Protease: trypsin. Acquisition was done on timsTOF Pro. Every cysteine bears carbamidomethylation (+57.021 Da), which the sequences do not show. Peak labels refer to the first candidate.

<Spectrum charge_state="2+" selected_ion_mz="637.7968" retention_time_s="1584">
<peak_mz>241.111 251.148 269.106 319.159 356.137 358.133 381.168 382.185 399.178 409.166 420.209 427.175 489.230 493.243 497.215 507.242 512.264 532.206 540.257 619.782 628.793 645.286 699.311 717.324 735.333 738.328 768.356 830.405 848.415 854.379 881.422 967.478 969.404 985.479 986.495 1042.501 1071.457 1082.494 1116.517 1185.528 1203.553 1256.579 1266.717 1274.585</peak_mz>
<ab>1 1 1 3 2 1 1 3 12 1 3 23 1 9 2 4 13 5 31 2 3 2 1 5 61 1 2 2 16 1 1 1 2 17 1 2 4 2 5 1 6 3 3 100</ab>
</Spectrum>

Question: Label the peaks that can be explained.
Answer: y3+ +DGK = 319.159; y4+ +T = 420.209; y5+ +S = 507.242; y7+ +PM = 735.333; y8+ +L = 848.415; y9+ +H = 985.479; y9++ = 493.243; y10+ +M = 1116.517; y11+ +S = 1203.553; b4+ = 427.175; b5+ +L = 540.257; b7+ +PM = 768.356; b10+ +STD = 1071.457; y5-H2O+ = 489.230; y7-H2O+ = 717.324; y8-H2O+ = 830.405; y9-H2O+ = 967.478; y11-H2O+ = 1185.528; b4-H2O+ = 409.166; a4+ = 399.178; a5+ = 512.264; precursor-H2O++ = 628.793; precursor+ = 1274.585; int. MH-CO = 241.111; int. HL = 251.148; int. MH = 269.106; int. SMH = 356.137; int. PMSTD = 532.206

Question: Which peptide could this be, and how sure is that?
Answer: ASMHLPMSTDGK
Probability: 99%
Competing matches: none close

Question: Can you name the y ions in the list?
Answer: y3, y4, y5, y7, y8, y9, y10 and y11.

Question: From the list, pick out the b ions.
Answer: b4, b5, b7 and b10.

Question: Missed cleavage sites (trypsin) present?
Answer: Missed cleavages: none.

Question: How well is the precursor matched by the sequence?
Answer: Calculated m/z 637.7970 implies an error of -0.3 ppm.